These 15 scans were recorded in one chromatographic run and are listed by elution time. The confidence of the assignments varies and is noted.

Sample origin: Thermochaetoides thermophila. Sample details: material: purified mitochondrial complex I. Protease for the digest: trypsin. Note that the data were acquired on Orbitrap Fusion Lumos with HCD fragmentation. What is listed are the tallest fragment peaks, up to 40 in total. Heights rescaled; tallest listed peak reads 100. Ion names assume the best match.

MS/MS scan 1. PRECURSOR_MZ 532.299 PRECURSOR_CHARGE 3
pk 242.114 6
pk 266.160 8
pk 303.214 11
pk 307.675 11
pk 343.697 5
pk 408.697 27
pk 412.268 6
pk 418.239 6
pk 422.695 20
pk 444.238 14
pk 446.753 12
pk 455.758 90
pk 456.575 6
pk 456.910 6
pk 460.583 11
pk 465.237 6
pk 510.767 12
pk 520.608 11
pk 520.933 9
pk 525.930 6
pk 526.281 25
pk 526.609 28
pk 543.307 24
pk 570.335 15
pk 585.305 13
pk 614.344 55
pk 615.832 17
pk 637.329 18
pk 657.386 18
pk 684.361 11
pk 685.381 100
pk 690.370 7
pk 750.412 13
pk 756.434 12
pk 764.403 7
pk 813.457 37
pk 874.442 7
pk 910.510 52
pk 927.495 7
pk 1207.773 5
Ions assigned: 412.27 [y3 +HKK]; 570.34 [y5 +SA]; 756.43 [y7 +SV]; 813.46 [y8 +G]; 910.51 [y9 +P]; 455.76 [y9²⁺]; 444.24 [b4]; 543.31 [b5 +V]; 614.34 [b6 +A]; 307.68 [b6²⁺]; 685.38 [b7 +A]; 446.75 [y9-H2O²⁺]; 526.28 [b5-NH3]; 657.39 [a7]; 242.11 [int PGS]; 266.16 [int HK]
Best match: RGMVVAAPGSVSAHKK (0.99)
PTMs: none
Matched intensity: 64%
Backbone bonds with an ion: 8 of 15
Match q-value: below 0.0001
Organism: Chaetomium thermophilum
Observed mass: 1593.875 Da

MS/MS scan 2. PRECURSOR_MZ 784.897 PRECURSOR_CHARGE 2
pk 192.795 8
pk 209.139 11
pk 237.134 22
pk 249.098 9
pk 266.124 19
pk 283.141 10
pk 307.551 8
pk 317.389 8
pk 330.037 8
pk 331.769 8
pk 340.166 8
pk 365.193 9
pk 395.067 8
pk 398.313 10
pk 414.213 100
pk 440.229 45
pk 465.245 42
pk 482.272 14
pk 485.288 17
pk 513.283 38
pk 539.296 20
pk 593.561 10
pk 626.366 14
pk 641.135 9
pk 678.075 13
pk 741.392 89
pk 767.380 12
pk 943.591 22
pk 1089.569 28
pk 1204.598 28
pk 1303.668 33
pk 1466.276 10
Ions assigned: 1089.57 [y10]; 1204.60 [y11 +D]; 1303.67 [y12 +V]; 266.12 [b2 +HQ]; 365.19 [b3 +V]; 741.39 [y7-NH3]; 249.10 [b2-NH3]
Best match: HQVDTMVEGIGINR (0.60) / something unlisted (0.40)
Observed mass: 1567.779 Da

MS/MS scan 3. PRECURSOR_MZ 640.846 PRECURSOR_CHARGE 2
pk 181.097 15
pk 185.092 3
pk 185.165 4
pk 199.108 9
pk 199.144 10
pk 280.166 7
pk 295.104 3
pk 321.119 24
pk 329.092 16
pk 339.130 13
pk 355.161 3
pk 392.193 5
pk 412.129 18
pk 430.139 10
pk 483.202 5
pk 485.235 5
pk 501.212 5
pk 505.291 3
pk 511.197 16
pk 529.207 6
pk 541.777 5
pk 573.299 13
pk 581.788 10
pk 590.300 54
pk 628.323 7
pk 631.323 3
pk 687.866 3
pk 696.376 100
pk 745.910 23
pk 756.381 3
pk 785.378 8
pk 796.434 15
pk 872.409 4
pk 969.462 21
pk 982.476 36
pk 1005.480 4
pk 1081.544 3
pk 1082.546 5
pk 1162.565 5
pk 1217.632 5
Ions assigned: 573.30 [y5]; 785.38 [y7 +PD]; 872.41 [y8 +S]; 969.46 [y9 +P]; 485.24 [y9²⁺]; 1082.55 [y10 +L]; 541.78 [y10²⁺]; 199.14 [b2 +VV]
Best match: VVLPSPDPETAR (0.90)
PTMs: none
Matched intensity: 14%
Backbone bonds with an ion: 5 of 11
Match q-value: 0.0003
Organism: Chaetomium thermophilum
Observed mass: 1279.677 Da

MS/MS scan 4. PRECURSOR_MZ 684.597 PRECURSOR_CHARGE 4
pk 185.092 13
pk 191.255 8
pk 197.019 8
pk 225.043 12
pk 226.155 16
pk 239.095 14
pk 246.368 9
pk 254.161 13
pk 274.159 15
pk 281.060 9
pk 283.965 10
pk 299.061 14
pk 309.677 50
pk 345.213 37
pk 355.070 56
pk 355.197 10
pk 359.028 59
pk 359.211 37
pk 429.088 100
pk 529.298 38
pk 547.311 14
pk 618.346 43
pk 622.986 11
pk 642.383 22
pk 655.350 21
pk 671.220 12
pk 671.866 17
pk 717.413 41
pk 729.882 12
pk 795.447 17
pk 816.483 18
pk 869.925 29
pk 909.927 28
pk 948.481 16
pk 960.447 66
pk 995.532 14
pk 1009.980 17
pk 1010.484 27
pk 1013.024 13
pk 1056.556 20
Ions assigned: 345.21 [y3 +PTK]; 529.30 [y5 +PS]; 642.38 [y6 +L]; 1056.56 [y10]; 671.87 [y13²⁺ +GTK]; 909.93 [y17²⁺]; 960.45 [y18²⁺ +T]; 1009.98 [y19²⁺ +V]; 254.16 [b2 +RP]; 547.31 [b5 +HGV]; 274.16 [b5²⁺]; 618.35 [b6 +A]; 309.68 [b6²⁺]; 717.41 [b7 +V]; 359.21 [b7²⁺]; 816.48 [b8 +V]; 185.09 [int PS]; 1010.48 [y19²⁺ iso1]
Best match: RPHGVAVVTDMDDGTKADIDLPSPTK (0.90)
PTMs: none
Matched intensity: 52%
Backbone bonds with an ion: 11 of 25
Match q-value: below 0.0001
Organism: Chaetomium thermophilum
Observed mass: 2734.359 Da

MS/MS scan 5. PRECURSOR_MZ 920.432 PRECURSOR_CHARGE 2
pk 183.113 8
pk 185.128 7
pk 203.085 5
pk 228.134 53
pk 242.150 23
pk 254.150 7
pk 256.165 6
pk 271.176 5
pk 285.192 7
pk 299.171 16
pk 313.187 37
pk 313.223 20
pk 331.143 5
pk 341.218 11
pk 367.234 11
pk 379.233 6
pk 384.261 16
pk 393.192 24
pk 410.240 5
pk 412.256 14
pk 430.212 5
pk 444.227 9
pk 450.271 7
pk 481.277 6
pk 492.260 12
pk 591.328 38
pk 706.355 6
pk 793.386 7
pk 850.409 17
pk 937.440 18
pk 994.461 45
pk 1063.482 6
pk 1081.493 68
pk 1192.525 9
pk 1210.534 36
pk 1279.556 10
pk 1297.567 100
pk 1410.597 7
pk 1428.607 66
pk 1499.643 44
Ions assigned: 393.19 [y3 +SMR]; 492.26 [y4 +V]; 591.33 [y5 +V]; 706.36 [y6 +D]; 793.39 [y7 +S]; 850.41 [y8 +G]; 937.44 [y9 +S]; 994.46 [y10 +G]; 1081.49 [y11 +S]; 1210.53 [y12 +E]; 1297.57 [y13 +S]; 1428.61 [y14 +M]; 1499.64 [y15 +A]; 228.13 [b3 +VGA]; 341.22 [b4 +L]; 412.26 [b5 +A]; 1063.48 [y11-H2O]; 1192.53 [y12-H2O]; 1279.56 [y13-H2O]; 1410.60 [y14-H2O]; 313.22 [a4]; 384.26 [a5]; 185.13 [int AL]; 203.09 [int AM]; 242.15 [int GAL]; 256.17 [int ALA]; 313.19 [int GALA]
Best match: VGALAMSESGSGSDVVSMR (0.99)
PTMs: none
Matched intensity: 88%
Backbone bonds with an ion: 14 of 18
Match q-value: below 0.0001
Organism: Chaetomium thermophilum
Observed mass: 1838.849 Da

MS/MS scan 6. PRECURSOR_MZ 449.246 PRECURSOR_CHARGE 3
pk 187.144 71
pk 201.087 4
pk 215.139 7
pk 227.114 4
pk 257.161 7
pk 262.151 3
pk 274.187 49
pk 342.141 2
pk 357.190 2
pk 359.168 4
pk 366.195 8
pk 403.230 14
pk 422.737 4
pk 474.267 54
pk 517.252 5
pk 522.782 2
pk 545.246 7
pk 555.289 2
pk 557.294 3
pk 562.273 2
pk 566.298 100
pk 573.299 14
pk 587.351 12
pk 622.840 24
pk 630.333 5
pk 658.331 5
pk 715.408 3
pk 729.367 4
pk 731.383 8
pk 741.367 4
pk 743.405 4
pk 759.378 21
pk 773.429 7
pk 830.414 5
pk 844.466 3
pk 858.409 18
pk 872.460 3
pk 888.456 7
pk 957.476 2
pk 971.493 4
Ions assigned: 274.19 [y2 +VR]; 403.23 [y3 +E]; 474.27 [y4 +A]; 587.35 [y5 +L]; 773.43 [y6 +W]; 888.46 [y7 +D]; 522.78 [y8²⁺ +R]; 566.30 [y9²⁺ +S]; 622.84 [y10²⁺ +L]; 215.14 [b2 +TL]; 573.30 [b5 +SRD]; 759.38 [b6 +W]; 872.46 [b7 +L]; 257.16 [y2-NH3]; 557.29 [y9-H2O²⁺]; 555.29 [b5-H2O]; 741.37 [b6-H2O]; 187.14 [a2]; 731.38 [a6]; 844.47 [a7]; 201.09 [int AE]; 359.17 [int SRD]; 545.25 [int SRDW]
Best match: TLSRDWLAEVR (0.99)
PTMs: none
Matched intensity: 84%
Backbone bonds with an ion: 9 of 10
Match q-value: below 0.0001
Organism: Chaetomium thermophilum
Observed mass: 1344.716 Da

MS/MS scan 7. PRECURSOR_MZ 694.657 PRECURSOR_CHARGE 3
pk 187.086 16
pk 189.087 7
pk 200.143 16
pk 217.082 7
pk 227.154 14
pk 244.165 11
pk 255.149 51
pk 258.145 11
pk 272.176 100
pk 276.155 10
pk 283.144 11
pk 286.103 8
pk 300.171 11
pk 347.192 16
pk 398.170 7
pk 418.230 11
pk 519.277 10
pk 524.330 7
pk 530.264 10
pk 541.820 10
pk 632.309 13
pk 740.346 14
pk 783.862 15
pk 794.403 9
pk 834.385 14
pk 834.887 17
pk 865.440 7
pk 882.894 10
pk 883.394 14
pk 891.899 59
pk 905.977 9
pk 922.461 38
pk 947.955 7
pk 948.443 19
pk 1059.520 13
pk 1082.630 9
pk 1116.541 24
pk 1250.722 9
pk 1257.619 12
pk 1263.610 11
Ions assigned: 276.16 [y2 +EK]; 347.19 [y3 +A]; 418.23 [y4 +A]; 519.28 [y5 +T]; 794.40 [y7 +FQ]; 865.44 [y8 +A]; 922.46 [y9 +G]; 1059.52 [y10 +H]; 530.26 [y10²⁺]; 1116.54 [y11 +G]; 1263.61 [y12 +F]; 632.31 [y12²⁺]; 740.35 [y14²⁺ +SE]; 783.86 [y15²⁺ +S]; 834.39 [y16²⁺ +T]; 891.90 [y17²⁺ +D]; 948.44 [y18²⁺ +I]; 300.17 [b2 +WI]; 258.15 [y2-H2O]; 882.89 [y17-H2O²⁺]; 883.39 [y17-NH3²⁺]; 272.18 [a2]; 189.09 [int TS]; 217.08 [int DT]; 834.89 [y16²⁺ iso1]
Best match: WIDTSSEFGHGAFQTAAEK (0.99)
PTMs: none
Matched intensity: 70%
Backbone bonds with an ion: 15 of 18
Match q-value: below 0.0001
Organism: Chaetomium thermophilum
Observed mass: 2080.949 Da

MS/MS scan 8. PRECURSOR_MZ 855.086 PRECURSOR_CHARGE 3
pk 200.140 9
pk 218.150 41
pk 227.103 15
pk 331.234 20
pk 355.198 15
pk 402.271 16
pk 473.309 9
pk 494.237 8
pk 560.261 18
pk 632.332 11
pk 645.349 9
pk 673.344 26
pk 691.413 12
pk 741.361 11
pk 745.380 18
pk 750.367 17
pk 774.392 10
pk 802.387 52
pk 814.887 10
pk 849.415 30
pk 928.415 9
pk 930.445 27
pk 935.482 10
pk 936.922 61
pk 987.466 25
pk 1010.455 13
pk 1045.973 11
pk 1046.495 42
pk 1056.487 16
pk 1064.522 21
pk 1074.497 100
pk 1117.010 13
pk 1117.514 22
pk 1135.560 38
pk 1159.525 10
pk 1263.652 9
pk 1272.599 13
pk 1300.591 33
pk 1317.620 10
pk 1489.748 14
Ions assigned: 218.15 [y2 +AK]; 331.23 [y3 +L]; 402.27 [y4 +A]; 473.31 [y5 +A]; 691.41 [y7 +FA]; 935.48 [y9 +ED]; 1064.52 [y10 +E]; 1135.56 [y11 +A]; 1263.65 [y12 +K]; 632.33 [y12²⁺]; 1489.75 [y14 +PE]; 745.38 [y14²⁺]; 560.26 [b5]; 673.34 [b6 +L]; 802.39 [b7 +E]; 930.45 [b8 +Q]; 987.47 [b9 +G]; 494.24 [b9²⁺]; 1074.50 [b10 +S]; 1300.59 [b12 +PE]; 750.37 [b14²⁺ +KA]; 814.89 [b15²⁺ +E]; 936.92 [b17²⁺ +ED]; 1010.46 [b18²⁺ +F]; 1045.97 [b19²⁺ +A]; 1117.01 [b21²⁺ +AA]; 200.14 [y2-H2O]; 1056.49 [b10-H2O]; 741.36 [b14-H2O²⁺]; 928.42 [b17-NH3²⁺]; 645.35 [a6]; 774.39 [a7]; 1272.60 [a12]; 849.42 [p-NH3³⁺]; 227.10 [int PE]; 355.20 [int PEK]; 1117.51 [b21²⁺ iso1]
Best match: RASMNLEQGSPEKAEEDFAAALAK (0.99)
PTMs: none
Matched intensity: 93%
Backbone bonds with an ion: 16 of 23
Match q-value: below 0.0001
Organism: Chaetomium thermophilum
Observed mass: 2562.236 Da

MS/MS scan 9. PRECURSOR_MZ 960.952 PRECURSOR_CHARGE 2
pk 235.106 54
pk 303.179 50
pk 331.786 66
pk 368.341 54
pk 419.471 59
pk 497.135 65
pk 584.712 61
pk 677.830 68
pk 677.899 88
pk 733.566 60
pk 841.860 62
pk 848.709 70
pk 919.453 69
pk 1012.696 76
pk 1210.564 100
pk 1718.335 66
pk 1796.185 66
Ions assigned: 919.45 [y9]; 1210.56 [y11 +QY]; 235.11 [b2 +YA]
Best match: YAVYDVQYELASGEGTR (0.60) / something unlisted (0.40)
Observed mass: 1919.889 Da

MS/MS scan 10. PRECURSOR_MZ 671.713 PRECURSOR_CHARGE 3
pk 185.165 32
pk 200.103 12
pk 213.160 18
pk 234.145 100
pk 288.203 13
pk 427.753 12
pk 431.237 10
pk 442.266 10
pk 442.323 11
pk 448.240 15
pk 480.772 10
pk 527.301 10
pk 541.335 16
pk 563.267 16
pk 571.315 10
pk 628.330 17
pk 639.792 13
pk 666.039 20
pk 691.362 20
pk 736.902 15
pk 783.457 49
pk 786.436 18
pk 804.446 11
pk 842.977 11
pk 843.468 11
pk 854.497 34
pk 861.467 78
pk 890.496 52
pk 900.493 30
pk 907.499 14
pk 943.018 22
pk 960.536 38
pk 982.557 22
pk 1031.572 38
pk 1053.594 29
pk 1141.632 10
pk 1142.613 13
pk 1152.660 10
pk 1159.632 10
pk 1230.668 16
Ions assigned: 234.15 [y2 +SK]; 448.24 [y4 +VD]; 563.27 [y5 +D]; 691.36 [y6 +K]; 804.45 [y7 +L]; 861.47 [y8 +G]; 431.24 [y8²⁺]; 960.54 [y9 +V]; 480.77 [y9²⁺]; 1031.57 [y10 +A]; 1159.63 [y11 +Q]; 1230.67 [y12 +A]; 736.90 [y14²⁺ +EL]; 786.44 [y15²⁺ +V]; 842.98 [y16²⁺ +L]; 907.50 [y17²⁺ +E]; 943.02 [y18²⁺ +A]; 442.27 [b4]; 541.34 [b5 +V]; 783.46 [b7 +EL]; 854.50 [b8 +A]; 427.75 [b8²⁺]; 982.56 [b9 +Q]; 1053.59 [b10 +A]; 527.30 [b10²⁺]; 1152.66 [b11 +V]; 890.50 [b17²⁺]; 1142.61 [y11-NH3]; 571.32 [y11-H2O²⁺]; 666.04 [p-NH3³⁺]; 185.17 [int LV-CO]; 200.10 [int AQ]; 213.16 [int LV]
Best match: KAELVELAQAVGLKDVDSK (0.99)
PTMs: none
Matched intensity: 88%
Backbone bonds with an ion: 15 of 18
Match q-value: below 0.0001
Organism: Chaetomium thermophilum
Observed mass: 2012.117 Da

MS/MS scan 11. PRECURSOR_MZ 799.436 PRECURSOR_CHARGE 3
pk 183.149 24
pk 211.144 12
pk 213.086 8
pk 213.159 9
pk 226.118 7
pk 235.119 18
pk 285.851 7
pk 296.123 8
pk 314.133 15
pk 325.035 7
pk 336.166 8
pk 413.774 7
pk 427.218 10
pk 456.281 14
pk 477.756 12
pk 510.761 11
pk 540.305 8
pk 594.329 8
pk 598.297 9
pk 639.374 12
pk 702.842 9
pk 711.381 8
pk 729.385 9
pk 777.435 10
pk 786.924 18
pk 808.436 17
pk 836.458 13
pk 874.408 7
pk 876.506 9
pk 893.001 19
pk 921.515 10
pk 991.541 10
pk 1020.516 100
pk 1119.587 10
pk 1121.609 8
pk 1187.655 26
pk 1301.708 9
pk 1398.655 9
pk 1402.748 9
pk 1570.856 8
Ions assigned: 777.44 [y7]; 876.51 [y8 +V]; 991.54 [y9 +D]; 1187.66 [y11 +PV]; 594.33 [y11²⁺]; 1301.71 [y12 +N]; 1402.75 [y13 +T]; 786.92 [y15²⁺ +VA]; 836.46 [y16²⁺ +V]; 893.00 [y17²⁺ +L]; 296.12 [int PDT-H2O]; 314.13 [int PDT]; 427.22 [int PDTI]; 540.31 [int PDTIL]; 639.37 [int PDTILV]
Best match: NAPDTILVVATNPVDVLTHAAHK (0.90)
PTMs: none
Matched intensity: 35%
Backbone bonds with an ion: 9 of 22
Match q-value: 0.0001
Organism: Chaetomium thermophilum
Observed mass: 2395.286 Da

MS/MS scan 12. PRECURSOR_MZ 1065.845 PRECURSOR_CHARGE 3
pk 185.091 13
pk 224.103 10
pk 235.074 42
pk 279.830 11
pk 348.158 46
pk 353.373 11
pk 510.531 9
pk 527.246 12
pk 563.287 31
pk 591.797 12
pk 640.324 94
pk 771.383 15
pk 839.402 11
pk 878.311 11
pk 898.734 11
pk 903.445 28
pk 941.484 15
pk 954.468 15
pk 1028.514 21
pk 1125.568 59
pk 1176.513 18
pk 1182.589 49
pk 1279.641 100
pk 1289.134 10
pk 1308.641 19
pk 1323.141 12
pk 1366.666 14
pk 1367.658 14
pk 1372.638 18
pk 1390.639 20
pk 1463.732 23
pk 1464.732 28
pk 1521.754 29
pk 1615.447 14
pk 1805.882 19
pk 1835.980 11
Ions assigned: 941.48 [y8]; 1028.51 [y9 +S]; 1125.57 [y10 +P]; 563.29 [y10²⁺]; 1182.59 [y11 +G]; 591.80 [y11²⁺]; 1279.64 [y12 +P]; 640.32 [y12²⁺]; 1366.67 [y13 +S]; 1463.73 [y14 +P]; 1805.88 [y18]; 903.45 [y18²⁺]; 235.07 [b2 +M(+15.99)S]; 348.16 [b3 +L]; 1176.51 [b10]; 1390.64 [b12 +IT]; 1323.14 [y26-NH3²⁺]; 1372.64 [b12-H2O]; 185.09 [int SP]; 527.25 [int PSTGPS]; 1367.66 [y13 iso1]; 1464.73 [y14 iso1]
Best match: M(+15.99)SLWSPFSHSITPSTGPSPGPSGTFNSLFR (0.90)
PTMs: oxidation on M1
Matched intensity: 78%
Backbone bonds with an ion: 11 of 29
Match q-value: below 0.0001
Organism: Chaetomium thermophilum
Observed mass: 3194.513 Da

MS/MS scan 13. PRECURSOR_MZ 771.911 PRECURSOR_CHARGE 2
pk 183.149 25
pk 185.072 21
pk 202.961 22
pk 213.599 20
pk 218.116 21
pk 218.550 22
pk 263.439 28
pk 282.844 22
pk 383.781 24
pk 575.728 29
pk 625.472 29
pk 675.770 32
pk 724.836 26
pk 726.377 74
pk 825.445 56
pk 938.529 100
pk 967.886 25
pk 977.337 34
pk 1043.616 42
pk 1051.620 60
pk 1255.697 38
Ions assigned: 726.38 [y6]; 825.45 [y7 +V]; 938.53 [y8 +L]; 1051.62 [y9 +L]; 1255.70 [y11 +GF]
Best match: TGEGFLLVYSITSR (0.90)
PTMs: none
Matched intensity: 44%
Backbone bonds with an ion: 5 of 13
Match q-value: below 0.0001
Organism: Chaetomium thermophilum
Observed mass: 1541.807 Da

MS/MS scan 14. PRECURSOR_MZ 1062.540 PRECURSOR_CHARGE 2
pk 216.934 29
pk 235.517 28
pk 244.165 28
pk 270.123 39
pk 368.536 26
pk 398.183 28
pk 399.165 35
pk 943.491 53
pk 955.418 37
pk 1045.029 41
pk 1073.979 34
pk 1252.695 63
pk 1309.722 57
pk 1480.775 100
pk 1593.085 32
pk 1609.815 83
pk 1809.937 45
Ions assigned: 943.49 [y7]; 1252.70 [y10 +PLV]; 1309.72 [y11 +G]; 1480.78 [y13 +GN]; 1609.82 [y14 +E]; 1809.94 [y16 +TV]; 398.18 [b3-H2O]; 399.17 [b3-NH3]
Best match: QWTVEGNGPLVLEYVTYR (0.90)
PTMs: none
Matched intensity: 61%
Backbone bonds with an ion: 6 of 17
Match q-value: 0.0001
Organism: Chaetomium thermophilum
Observed mass: 2123.065 Da

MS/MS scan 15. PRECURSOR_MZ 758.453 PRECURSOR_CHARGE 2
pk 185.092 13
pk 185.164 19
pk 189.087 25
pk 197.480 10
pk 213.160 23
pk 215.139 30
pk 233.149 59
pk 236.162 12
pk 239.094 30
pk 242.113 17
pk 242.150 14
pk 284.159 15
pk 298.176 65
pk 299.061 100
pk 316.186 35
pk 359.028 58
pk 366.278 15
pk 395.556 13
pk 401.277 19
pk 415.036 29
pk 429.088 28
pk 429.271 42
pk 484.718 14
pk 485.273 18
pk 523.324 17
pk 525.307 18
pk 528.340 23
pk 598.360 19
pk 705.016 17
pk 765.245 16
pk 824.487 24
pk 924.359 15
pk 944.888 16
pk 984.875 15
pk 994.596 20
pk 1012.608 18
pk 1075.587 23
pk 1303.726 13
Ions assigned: 233.15 [y2 +TL]; 316.19 [b3 +TTL]; 429.27 [b4 +L]; 528.34 [b5 +V]; 1012.61 [b11]; 215.14 [y2-H2O]; 185.09 [b2-H2O]; 298.18 [b3-H2O]; 824.49 [b9-H2O]; 994.60 [b11-H2O]; 401.28 [a4]; 242.15 [int GLA]
Best match: TTLLVAGSVIGLASTL (0.90)
PTMs: none
Matched intensity: 38%
Backbone bonds with an ion: 5 of 15
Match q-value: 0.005
Organism: Chaetomium thermophilum
Observed mass: 1514.891 Da